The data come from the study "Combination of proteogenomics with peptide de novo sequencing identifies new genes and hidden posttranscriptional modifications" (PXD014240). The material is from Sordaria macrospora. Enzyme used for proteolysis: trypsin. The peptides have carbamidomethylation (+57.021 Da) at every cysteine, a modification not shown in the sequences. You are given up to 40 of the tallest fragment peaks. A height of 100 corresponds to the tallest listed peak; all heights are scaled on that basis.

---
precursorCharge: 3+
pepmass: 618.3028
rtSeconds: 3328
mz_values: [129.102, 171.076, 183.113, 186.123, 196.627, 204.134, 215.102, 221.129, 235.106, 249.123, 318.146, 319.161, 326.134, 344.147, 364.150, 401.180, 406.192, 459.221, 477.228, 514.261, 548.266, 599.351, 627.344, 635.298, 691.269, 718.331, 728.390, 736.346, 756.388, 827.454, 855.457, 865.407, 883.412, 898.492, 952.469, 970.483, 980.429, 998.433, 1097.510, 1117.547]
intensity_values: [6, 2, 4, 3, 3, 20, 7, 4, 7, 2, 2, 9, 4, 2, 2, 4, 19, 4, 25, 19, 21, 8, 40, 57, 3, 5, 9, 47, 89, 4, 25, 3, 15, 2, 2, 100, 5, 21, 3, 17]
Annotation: y2 +GK 204.134, y3 +D 319.161, y4 +S 406.192, y5 +A 477.228, y6 +A 548.266, y7 +S 635.298, y8 +T 736.346, y9 +F 883.412, y10 +D 998.433, y11 +V 1097.510, b3 +DRE 401.180, b4 +L 514.261, b5 +I 627.344, b6 +E 756.388, b7 +V 855.457, b8 +D 970.483, b9 +F 1117.547, y1-H2O 129.102, y2-H2O 186.123, y5-H2O 459.221, y8-H2O 718.331, y9-H2O 865.407, y10-H2O 980.429, b4-NH3++ 249.123, b8-H2O 952.469, a5 599.351, a6 728.390, internal VD 215.102, internal EVD-H2O 326.134, internal EVD 344.147, internal DFT 364.150
Proposed peptide: DRELIEVDFTSAASDGK
Certainty: very strong
PTMs: none
Formula: C78H125N21O31
Intensity explained: 95%
Cleavages seen: 13 of 16
Order not shown by the fragments: D1-E3, G16-K17